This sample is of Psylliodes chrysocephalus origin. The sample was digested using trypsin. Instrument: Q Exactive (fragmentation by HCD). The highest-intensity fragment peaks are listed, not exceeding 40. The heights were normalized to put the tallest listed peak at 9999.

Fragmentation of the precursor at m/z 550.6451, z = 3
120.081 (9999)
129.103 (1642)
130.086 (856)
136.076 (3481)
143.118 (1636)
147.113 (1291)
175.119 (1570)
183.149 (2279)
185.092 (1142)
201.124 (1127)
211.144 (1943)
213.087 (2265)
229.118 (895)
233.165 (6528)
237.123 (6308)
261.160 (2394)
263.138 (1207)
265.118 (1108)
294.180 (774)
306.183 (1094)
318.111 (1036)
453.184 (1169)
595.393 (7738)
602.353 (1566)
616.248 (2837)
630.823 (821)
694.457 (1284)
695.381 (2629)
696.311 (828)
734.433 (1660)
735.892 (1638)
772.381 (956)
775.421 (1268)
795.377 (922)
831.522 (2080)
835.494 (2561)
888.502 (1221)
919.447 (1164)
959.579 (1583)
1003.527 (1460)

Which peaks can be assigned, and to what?
175.119	y1
595.393	y5
694.457	y6
831.522	y7
959.579	y8
602.353	y10^2+
695.381	y12^2+
261.160	b2
233.165	a2
183.149	int(PL-CO)
211.144	int(PL)
318.111	int(ADM)
120.081	F immonium

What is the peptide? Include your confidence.
FLADMIQHVPLPLR (very strong)

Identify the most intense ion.
m/z 120.081 is due to F immonium, that is, the immonium ion of phenylalanine.